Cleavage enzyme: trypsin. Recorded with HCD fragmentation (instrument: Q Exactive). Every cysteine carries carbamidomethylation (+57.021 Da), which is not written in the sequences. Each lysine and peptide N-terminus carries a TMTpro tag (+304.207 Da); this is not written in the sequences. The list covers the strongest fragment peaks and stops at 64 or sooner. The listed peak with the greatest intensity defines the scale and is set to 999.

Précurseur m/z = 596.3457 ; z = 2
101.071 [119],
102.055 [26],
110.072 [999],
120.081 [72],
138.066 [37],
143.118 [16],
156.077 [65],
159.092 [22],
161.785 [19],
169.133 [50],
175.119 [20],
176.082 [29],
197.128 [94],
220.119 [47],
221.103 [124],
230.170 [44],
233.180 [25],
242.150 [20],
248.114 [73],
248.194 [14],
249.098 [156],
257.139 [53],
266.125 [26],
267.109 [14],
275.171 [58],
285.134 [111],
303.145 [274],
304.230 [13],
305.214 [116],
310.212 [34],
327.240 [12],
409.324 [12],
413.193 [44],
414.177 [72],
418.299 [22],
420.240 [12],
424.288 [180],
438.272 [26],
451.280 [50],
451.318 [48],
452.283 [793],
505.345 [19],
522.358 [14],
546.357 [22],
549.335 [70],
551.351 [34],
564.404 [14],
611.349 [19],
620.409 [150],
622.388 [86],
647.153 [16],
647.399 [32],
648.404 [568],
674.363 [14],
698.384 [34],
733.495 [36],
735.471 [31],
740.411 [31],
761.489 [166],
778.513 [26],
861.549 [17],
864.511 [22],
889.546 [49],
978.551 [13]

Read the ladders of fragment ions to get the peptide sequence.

The neutral mass of the precursor (m/z 596.3457, 2+) is 1190.677 Da.

Start at 1.007 (a proton) and follow the b series from the N-terminus:
b1 452.283: +451.276 = F with the terminal +304.21
b2 549.335: +97.052 = P
b3 648.404: +99.069 = V
b4 761.489: +113.085 = L/I
b5 889.546: +128.057 = Q
Going from the last b ion to the whole peptide (MH+ minus water): 284.13 = a gap consistent with F + H

These steps get as far as FPVLQ<gap 284.13>, leaving the gaps open. Leu and Ile weigh the same, so both are written L.

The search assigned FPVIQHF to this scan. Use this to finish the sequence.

HF accounts for the 284.13 gap (calc. 284.127).
The whole peptide comes to 1190.677 Da, against 1190.677 measured.

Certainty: 0.90
Matched peaks: 110.072 Imm-H; 452.283 b1+; 648.404 b3+; 303.145 y2+; 424.288 a1+; 761.489 b4+; 620.409 a3+; 101.071 Imm-Q; 305.214 intact tag; 285.134 y2-H2O+; 197.128 internal PV; 414.177 y3-NH3+; 120.081 Imm-F; 549.335 b2+; 169.133 internal PV-CO; 889.546 b5+; 413.193 y3-H2O+; 733.495 a4+; 310.212 internal PVI; 740.411 y6+; 266.125 internal QH; 438.272 internal PVIQ; 242.150 internal IQ; 861.549 a5+